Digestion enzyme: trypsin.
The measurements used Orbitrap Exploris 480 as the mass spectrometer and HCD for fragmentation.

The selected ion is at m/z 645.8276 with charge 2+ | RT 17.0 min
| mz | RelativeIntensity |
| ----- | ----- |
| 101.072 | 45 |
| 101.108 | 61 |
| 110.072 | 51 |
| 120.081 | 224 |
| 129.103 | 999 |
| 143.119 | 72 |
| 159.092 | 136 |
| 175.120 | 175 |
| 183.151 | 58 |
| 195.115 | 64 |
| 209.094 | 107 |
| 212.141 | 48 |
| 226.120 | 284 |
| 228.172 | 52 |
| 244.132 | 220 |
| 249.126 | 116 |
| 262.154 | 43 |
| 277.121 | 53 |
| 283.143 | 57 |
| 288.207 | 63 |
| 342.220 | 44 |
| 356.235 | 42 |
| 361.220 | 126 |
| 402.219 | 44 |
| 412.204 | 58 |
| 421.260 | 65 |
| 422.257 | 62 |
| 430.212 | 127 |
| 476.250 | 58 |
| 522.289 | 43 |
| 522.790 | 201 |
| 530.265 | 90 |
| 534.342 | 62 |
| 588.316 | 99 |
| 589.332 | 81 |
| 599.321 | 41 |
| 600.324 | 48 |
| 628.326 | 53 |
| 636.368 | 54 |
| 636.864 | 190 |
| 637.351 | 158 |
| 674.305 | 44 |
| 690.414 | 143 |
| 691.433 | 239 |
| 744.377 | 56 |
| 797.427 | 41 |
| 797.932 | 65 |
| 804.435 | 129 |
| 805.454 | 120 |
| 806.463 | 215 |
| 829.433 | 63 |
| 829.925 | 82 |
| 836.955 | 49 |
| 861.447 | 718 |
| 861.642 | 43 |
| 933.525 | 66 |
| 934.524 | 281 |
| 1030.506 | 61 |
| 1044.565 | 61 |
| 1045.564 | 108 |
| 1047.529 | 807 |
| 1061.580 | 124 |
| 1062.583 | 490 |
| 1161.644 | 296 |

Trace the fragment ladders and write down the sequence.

The neutral mass is 1289.641 Da for the 2+ precursor at m/z 645.8276.

y series, C-terminal end first, starting from the mass of water plus a proton (19.018):
y1 175.120: +156.102 = R
y2 262.154: +87.034 = S
y3 361.220: +99.066 = V
y4 476.250: +115.030 = D
y5 589.332: +113.082 = L/I
y7 804.435: +215.103 = perhaps N + T, or Q + S (order unknown)
y8 861.447: +57.012 = G
y9 1047.529: +186.082 = W
Intact peptide (MH+) less the final y ion: 243.12 = perhaps D + K, or G + W, or R + S (order unknown)

The b series is read from the N-terminus and starts from a proton (1.007):
b2 244.132: +243.125 = perhaps D + K, or R + S (order unknown)
b3 430.212: +186.080 = W

Sequence with mass gaps: [243.125]WG[215.103]LDVSR. Any L could be I.

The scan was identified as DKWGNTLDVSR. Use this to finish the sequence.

DK weighs 243.122, for the gap of 243.125.
NT weighs 215.091, for the gap of 215.103.
Calculated mass 1289.636 Da; observed 1289.641 Da.

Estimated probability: 99%
Assigned peaks: imm(K) = 101.11, imm(W) = 159.09, y1 = 175.12, b2-H2O = 226.12, b2 = 244.13, y2 = 262.15, y3 = 361.22, a3 = 402.22, b3-H2O = 412.20, b3 = 430.21, y4 = 476.25, y10^2+ = 588.32, y5 = 589.33, y7 = 804.44, y8 = 861.45, y9-NH3 = 1030.51, y9 = 1047.53
Likely interfering peptide: KVQQDGVIFVR, charge 2, m/z 644.88; its peaks: b2 = 228.17, b3 = 356.24, y3 = 421.26, y4 = 534.34, b5 = 599.32, y8 = 933.53, y9 = 1061.58